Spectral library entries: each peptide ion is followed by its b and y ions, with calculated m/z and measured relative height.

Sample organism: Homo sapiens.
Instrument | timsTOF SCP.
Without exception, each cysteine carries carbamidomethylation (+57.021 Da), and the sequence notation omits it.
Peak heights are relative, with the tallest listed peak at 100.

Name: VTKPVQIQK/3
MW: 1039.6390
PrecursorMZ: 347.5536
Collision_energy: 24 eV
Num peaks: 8
275.171 39 y2
356.721 73 y6++
388.255 66 y3
516.314 100 y4
615.382 64 y5
653.398 50 b6
712.435 81 y6
840.530 38 y7

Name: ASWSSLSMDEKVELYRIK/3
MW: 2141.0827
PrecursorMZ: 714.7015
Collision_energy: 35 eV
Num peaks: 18
345.156 49 b3
416.298 51 y3
432.188 14 b4
519.220 22 b5
579.361 38 y4
632.304 100 b6
646.864 69 y10++
692.445 70 y5
712.384 94 y11++
719.336 46 b7
755.900 47 y12++
812.442 89 y13++
855.958 55 y14++
899.474 43 y15++
920.556 48 y7
992.514 36 y16++
1036.030 55 y17++
1321.609 20 b12

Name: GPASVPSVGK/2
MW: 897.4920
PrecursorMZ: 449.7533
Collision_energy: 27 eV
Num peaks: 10
226.119 14 b3
303.203 34 y3
313.151 24 b4
390.235 16 y4
412.219 21 b5
487.287 100 y5
586.356 26 y6
596.304 19 b7
673.388 67 y7
744.425 31 y8

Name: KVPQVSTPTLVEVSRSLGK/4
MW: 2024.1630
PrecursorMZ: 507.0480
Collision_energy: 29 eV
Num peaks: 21
404.250 55 y4
453.282 82 b4
487.785 98 y9++
544.327 58 y10++
552.350 59 b5
560.352 51 y5
594.851 69 y11++
639.382 41 b6
640.366 84 b12++
643.377 86 y12++
647.383 56 y6
693.901 68 y13++
737.417 90 y14++
740.430 67 b7
746.452 74 y7
875.495 100 y8
938.531 70 b9
974.563 74 y9
1087.647 15 y10
1188.695 37 y11
1285.747 69 y12

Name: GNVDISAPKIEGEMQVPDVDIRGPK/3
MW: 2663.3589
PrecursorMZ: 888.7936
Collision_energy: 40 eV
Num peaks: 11
386.167 82 b4
392.737 100 y7++
457.288 56 y4
498.777 76 y9++
499.251 23 b5
570.372 44 y5
586.283 20 b6
657.320 77 b7
784.468 58 y7
882.468 64 b9
996.547 8 y9

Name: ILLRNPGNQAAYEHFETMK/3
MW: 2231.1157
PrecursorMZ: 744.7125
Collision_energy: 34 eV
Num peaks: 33
227.175 48 b2
382.742 88 b7++
396.689 81 y6++
439.764 89 b8++
496.361 40 b4
503.793 74 b9++
508.244 23 y4
539.312 60 b10++
542.742 28 y8++
574.830 100 b11++
578.261 92 y9++
610.404 31 b5
613.779 85 y10++
655.312 35 y5
656.362 6 b12++
677.808 49 y11++
720.883 70 b13++
734.830 59 y12++
764.478 41 b7
792.371 41 y6
811.867 53 y14++
862.947 91 b15++
868.888 52 y15++
878.521 34 b8
921.413 36 y7
927.468 66 b16++
977.992 52 b17++
1003.481 58 y17++
1006.579 23 b9
1043.512 59 b18++
1077.616 44 b10
1084.477 38 y8
1155.514 47 y9

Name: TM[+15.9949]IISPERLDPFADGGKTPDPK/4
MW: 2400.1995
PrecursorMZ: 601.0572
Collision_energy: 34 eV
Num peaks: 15
244.166 100 y2
249.090 58 b2
362.174 50 b3
456.245 77 y4
457.733 97 y9++
475.258 45 b4
566.785 71 y11++
744.382 94 b13++
799.431 50 y8
914.458 24 y9
922.964 99 b17++
963.981 29 y18++
985.495 21 y10
1020.523 75 y19++
1172.598 93 b10

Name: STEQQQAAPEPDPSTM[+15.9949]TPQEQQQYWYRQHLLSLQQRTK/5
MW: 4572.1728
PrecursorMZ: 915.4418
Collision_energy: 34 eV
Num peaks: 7
446.188 58 b4
574.247 35 b5
702.305 33 b6
773.342 36 b7
844.380 100 b8
941.432 30 b9
1070.475 46 b10

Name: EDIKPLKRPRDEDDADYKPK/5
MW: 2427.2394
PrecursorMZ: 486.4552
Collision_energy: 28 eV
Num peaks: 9
244.166 55 y2
245.077 59 b2
268.166 85 y4++
292.158 100 b5++
372.261 74 y3
535.324 74 y4
650.351 28 y5
721.388 59 y6
854.437 74 b14++

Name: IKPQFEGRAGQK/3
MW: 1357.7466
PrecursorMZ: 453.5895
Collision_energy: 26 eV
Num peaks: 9
308.680 24 y6++
332.193 13 y3
510.765 24 y9++
559.291 100 y10++
616.353 27 y6
623.339 20 y11++
745.395 12 y7
892.464 18 y8
1020.522 31 y9